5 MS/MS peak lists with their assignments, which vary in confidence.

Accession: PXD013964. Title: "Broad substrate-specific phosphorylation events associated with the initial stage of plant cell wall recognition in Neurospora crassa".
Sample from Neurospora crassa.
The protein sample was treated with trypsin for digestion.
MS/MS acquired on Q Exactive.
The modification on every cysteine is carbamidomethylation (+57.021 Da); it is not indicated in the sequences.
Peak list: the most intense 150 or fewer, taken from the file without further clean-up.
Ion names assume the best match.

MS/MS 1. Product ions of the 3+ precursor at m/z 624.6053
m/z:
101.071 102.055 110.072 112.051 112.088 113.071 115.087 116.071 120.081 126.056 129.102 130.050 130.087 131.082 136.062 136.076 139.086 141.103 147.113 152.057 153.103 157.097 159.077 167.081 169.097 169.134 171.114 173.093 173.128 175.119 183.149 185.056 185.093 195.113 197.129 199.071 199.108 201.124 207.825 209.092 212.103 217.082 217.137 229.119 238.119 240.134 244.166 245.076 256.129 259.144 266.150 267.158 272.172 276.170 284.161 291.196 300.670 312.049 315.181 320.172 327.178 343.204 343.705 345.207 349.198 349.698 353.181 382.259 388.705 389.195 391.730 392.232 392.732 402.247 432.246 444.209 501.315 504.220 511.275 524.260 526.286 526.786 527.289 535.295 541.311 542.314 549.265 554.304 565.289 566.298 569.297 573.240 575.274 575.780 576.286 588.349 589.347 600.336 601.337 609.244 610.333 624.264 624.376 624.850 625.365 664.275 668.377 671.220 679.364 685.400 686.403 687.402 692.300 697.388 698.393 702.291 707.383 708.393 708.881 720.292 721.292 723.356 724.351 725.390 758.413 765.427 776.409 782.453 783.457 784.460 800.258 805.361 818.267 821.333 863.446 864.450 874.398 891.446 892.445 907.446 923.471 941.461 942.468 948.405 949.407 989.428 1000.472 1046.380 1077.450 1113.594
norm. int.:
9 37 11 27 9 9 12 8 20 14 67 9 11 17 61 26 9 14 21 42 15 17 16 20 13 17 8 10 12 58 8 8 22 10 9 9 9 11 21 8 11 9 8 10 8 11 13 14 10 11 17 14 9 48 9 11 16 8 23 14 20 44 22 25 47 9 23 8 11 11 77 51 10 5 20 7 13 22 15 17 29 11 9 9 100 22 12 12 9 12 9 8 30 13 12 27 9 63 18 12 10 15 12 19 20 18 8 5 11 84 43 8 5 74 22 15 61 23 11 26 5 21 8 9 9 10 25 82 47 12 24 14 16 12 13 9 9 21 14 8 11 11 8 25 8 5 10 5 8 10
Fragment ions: 102.06 imm. E | 112.09 imm. R-NH3 | 116.07 y2-NH3^2 | 129.10 y1-H2O | 130.09 y1-NH3 | 136.08 imm. Y | 147.11 y1 | 238.12 internal PAS-H2O | 256.13 internal PAS | 266.15 internal PPA | 300.67 y6^2 | 320.17 b2 | 349.20 y7^2 | 349.70 y7^2 13C | 353.18 internal PPAS | 389.20 b3-H3PO4 | 432.25 y4 | 504.22 b4-H3PO4 | 600.34 y6 | 601.34 y6 13C | 671.22 b5-H2O | 697.39 y7 | 698.39 y7 13C | 720.29 b6-H3PO4 | 721.29 b6-H3PO4 13C | 800.26 b6-H2O | 818.27 b6 | 941.46 y9 | 942.47 y9 13C | 948.41 b8-H3PO4 | 949.41 b8-H3PO4 13C | 1046.38 b8 | 1077.45 b9-H3PO4
Plausible peptides:
#1 RYS(ph)DSEIDEPPASPTK (very likely)
#2 RYSDS(ph)EIDEPPASPTK (long shot)
Positional isomers that this scan does not fully resolve.
Elemental formula: C76H119N20O33P; Precursor mass error: -2.4 ppm; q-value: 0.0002; Protein match: Cytoplasmic dynein 1 intermediate chain 2 (ro-6, Q7S2K7); Precursor neutral mass: 1870.794 Da; Order not shown by the fragments: R1-Y2, S3-E6, P11-A12, S13-T15

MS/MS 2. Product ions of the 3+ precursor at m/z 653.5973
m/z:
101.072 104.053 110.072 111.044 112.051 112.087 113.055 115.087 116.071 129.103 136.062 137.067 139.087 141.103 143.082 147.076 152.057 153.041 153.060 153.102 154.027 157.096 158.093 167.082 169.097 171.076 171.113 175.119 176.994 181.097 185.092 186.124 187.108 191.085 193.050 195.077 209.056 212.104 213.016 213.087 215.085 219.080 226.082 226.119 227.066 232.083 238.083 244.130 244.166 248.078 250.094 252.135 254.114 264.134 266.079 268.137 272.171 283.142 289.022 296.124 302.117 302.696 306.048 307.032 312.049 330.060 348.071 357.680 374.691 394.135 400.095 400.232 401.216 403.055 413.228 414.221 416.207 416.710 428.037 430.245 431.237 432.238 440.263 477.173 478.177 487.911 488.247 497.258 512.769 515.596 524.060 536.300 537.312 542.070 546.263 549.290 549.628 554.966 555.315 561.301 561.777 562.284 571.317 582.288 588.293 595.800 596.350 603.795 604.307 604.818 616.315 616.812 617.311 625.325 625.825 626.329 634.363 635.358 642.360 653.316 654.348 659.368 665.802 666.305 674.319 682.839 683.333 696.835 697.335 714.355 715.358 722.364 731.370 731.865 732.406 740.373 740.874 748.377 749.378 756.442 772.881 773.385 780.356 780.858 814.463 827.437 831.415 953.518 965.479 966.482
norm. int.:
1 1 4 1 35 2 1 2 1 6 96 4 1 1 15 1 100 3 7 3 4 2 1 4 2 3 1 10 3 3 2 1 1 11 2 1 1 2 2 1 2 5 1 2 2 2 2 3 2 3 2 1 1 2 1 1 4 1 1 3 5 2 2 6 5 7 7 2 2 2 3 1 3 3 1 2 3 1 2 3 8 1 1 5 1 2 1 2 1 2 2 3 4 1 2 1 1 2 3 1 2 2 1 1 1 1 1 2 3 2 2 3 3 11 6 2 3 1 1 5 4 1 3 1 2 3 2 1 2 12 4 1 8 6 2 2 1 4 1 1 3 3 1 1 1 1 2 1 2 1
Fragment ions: 101.07 imm. Q | 104.05 imm. M | 112.09 imm. R-NH3 | 158.09 y1-NH3 | 175.12 y1 | 191.09 a2 | 219.08 b2 | 302.12 b3-H3PO4 | 357.68 y6^2 | 400.10 b3 | 413.23 y3-H2O | 431.24 y3 | 432.24 y3 13C | 546.26 y4 | 561.30 y10-H3PO4^2 | 625.33 y11-H3PO4^2 | 625.83 y11-H3PO4^2 13C | 626.33 y11-H3PO4^2 13C2 | 665.80 y11-NH3^2 | 666.31 y11-NH3^2 13C | 674.32 y11^2 | 682.84 y12-H3PO4^2 | 714.36 y6 | 715.36 y6 13C | 731.37 y13-H3PO4^2 | 731.87 y13-H3PO4^2 13C | 780.36 y13^2 | 780.86 y13^2 13C | 965.48 y9-H3PO4 | 966.48 y9-H3PO4 13C
Plausible peptides:
#1 SMT(ph)PDQRPAT(ph)PADQQR (very likely)
Elemental formula: C72H121N25O33P2S; Precursor mass error: -2.7 ppm; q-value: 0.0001; Protein match: CCCH zinc finger and SMR domain-containing protein (NCU07418, Q7S1F5); Precursor neutral mass: 1957.770 Da; Order not shown by the fragments: S1-M2, P4-D5, Q6-T10, P11-A12

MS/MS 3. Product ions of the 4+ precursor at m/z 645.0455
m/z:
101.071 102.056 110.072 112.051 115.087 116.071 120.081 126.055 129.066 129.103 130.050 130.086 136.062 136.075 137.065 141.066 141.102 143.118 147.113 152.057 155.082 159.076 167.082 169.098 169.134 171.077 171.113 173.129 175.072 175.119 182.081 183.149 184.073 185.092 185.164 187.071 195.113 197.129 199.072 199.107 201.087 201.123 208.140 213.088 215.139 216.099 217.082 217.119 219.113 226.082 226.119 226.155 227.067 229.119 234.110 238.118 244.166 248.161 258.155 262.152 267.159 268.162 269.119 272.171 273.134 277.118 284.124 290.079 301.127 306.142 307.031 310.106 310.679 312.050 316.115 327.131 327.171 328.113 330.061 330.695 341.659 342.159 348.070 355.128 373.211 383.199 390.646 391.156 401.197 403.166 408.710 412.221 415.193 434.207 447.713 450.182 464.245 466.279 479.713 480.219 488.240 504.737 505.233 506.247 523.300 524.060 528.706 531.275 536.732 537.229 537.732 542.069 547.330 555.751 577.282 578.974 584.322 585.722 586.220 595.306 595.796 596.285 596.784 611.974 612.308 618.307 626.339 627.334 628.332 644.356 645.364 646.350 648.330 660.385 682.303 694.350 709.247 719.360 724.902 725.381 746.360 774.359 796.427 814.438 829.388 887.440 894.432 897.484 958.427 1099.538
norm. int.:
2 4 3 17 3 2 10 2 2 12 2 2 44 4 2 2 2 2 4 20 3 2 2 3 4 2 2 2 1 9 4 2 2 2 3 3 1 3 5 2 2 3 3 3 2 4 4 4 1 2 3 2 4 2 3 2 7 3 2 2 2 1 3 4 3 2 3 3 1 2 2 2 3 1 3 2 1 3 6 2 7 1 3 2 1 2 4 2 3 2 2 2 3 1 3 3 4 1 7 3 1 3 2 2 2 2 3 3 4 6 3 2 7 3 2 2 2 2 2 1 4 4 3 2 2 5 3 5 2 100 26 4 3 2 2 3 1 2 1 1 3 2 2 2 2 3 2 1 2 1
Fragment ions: 102.06 a1 | 116.07 y2-NH3^2 | 129.10 y1-H2O | 130.05 b1 | 130.09 y1-NH3 | 147.11 y1 | 217.08 a2 | 227.07 b2-H2O | 248.16 y2 | 328.11 b3-H3PO4 | 408.71 y8^2 | 488.24 y4-H2O | 506.25 y4 | 577.28 y5 | 719.36 y7 | 887.44 y9 | 1099.54 y11
Plausible peptides:
#1 (ac)-SDT(ph)ENKPVEEVKPDAPAAAEETK (toss-up)
#2 (ac)-S(ph)DTENKPVEEVKPDAPAAAEETK (toss-up)
Positional isomers that this scan does not fully resolve.
Protein match: Ran-specific GTPase-activating protein 1 (NCU00443, U9W553); Precursor neutral mass: 2576.153 Da

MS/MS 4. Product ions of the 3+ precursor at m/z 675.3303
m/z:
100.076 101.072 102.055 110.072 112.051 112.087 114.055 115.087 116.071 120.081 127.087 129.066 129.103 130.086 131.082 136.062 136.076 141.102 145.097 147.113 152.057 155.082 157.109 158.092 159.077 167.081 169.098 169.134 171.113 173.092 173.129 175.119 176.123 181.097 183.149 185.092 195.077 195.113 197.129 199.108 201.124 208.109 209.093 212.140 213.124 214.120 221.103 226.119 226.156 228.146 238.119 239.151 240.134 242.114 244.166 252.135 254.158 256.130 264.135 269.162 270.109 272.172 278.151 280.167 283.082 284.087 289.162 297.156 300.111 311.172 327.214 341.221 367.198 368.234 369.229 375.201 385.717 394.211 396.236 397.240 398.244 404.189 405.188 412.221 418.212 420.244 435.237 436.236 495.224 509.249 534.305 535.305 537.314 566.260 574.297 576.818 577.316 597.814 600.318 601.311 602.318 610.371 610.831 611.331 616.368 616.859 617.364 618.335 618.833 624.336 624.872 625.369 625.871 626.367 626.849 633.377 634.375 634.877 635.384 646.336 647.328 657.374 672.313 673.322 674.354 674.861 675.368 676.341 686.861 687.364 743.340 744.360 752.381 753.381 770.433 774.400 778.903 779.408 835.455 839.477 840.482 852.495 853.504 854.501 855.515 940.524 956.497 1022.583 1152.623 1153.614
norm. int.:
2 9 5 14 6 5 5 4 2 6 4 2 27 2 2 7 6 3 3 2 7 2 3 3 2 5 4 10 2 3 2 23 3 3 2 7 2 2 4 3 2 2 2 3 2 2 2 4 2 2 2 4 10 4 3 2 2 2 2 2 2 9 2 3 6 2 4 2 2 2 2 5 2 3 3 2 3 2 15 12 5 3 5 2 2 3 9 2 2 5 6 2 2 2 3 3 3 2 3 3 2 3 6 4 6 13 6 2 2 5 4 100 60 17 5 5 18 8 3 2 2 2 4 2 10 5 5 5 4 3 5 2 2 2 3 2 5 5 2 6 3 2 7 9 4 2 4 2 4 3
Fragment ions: 101.07 imm. Q | 102.06 imm. E | 110.07 imm. H | 112.09 imm. R-NH3 | 114.06 b1 | 136.08 imm. Y | 157.11 y1-H2O | 158.09 y1-NH3 | 175.12 y1 | 176.12 y1 13C | 214.12 a2 | 242.11 b2 | 385.72 y6^2 | 418.21 y3-NH3 | 435.24 y3 | 436.24 y3 13C | 534.31 y4 | 535.31 y4 13C | 576.82 y10^2 | 577.32 y10^2 13C | 618.34 y11-H3PO4^2 | 618.83 y11-H3PO4^2 13C | 633.38 y5 | 647.33 b12-H3PO4^2 | 686.86 y12-H3PO4^2 | 687.36 y12-H3PO4^2 13C | 770.43 y6 | 774.40 b7-H3PO4 | 778.90 y14-H3PO4^2 | 779.41 y14-H3PO4^2 13C | 956.50 y8 | 1152.62 y10
Plausible peptides:
#1 (ac)-AQKPSHT(ph)PVGEHVVPYR (near certain)
Elemental formula: C87H135N26O28P; Precursor mass error: +0.7 ppm; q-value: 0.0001; Protein match: MFS transporter (NCU04656, Q1K6F9); Precursor neutral mass: 2022.969 Da; Order not shown by the fragments: K3-T7, P8-V9, G10-E11, P15-Y16

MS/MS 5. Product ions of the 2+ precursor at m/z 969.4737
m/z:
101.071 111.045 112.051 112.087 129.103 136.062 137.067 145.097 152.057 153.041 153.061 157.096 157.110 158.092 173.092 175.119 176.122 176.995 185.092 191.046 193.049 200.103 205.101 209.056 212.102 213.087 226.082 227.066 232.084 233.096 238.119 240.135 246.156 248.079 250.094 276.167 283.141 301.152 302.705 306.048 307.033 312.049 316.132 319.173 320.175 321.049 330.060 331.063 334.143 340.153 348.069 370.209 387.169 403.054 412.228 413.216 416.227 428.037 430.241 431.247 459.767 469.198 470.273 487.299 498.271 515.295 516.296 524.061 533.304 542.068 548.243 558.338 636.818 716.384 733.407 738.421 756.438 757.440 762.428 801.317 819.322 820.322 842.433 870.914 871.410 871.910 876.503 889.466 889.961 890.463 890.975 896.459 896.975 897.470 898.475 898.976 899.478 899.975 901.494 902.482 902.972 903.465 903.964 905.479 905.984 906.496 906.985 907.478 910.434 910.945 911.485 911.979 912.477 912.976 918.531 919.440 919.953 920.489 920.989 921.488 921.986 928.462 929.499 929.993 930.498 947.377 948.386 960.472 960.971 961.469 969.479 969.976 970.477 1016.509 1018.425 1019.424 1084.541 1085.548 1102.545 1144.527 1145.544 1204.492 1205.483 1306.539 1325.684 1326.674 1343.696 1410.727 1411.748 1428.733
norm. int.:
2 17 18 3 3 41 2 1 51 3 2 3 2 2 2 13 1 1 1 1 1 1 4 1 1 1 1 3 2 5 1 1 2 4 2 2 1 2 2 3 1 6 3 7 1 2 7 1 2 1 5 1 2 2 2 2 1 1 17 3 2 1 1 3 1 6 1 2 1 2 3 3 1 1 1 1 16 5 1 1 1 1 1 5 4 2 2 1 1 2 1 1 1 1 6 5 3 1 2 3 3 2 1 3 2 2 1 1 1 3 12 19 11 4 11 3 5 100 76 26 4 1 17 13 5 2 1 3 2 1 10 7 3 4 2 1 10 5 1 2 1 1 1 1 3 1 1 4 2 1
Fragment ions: 112.09 imm. R-NH3 | 157.11 y1-H2O | 158.09 y1-NH3 | 175.12 y1 | 176.12 y1 13C | 246.16 y2 | 412.23 y4-H2O | 413.22 y4-NH3 | 416.23 b4 | 430.24 y4 | 431.25 y4 13C | 487.30 a5 | 498.27 b5-NH3 | 515.30 b5 | 516.30 b5 13C | 558.34 y5 | 738.42 y7-H2O | 756.44 y7 | 757.44 y7 13C | 842.43 y18-H3PO4^2 | 920.49 parent-H3PO4^2 | 920.99 parent-H3PO4^2 13C | 921.49 parent-H3PO4^2 13C2 | 921.99 parent-H3PO4^2 13C3 | 960.47 parent-H2O^2 | 960.97 parent-H2O^2 13C | 961.47 parent-H2O^2 13C2 | 969.48 parent^2 | 969.98 parent^2 13C | 970.48 parent^2 13C2 | 1084.54 b12-H3PO4 | 1085.55 b12-H3PO4 13C | 1325.68 y14-H3PO4 | 1410.73 b15-H3PO4
Plausible peptides:
#1 RTSAVPSSTGAS(ph)PTKPSAR (toss-up)
#2 RTSAVPSS(ph)TGASPTKPSAR (long shot)
#3 RTSAVPS(ph)STGASPTKPSAR (long shot)
#4 RTSAVPSST(ph)GASPTKPSAR (long shot)
Positional isomers that this scan does not fully resolve.
Protein match: ELK domain-containing protein (NCU04826, Q7S6K9); Precursor neutral mass: 1936.933 Da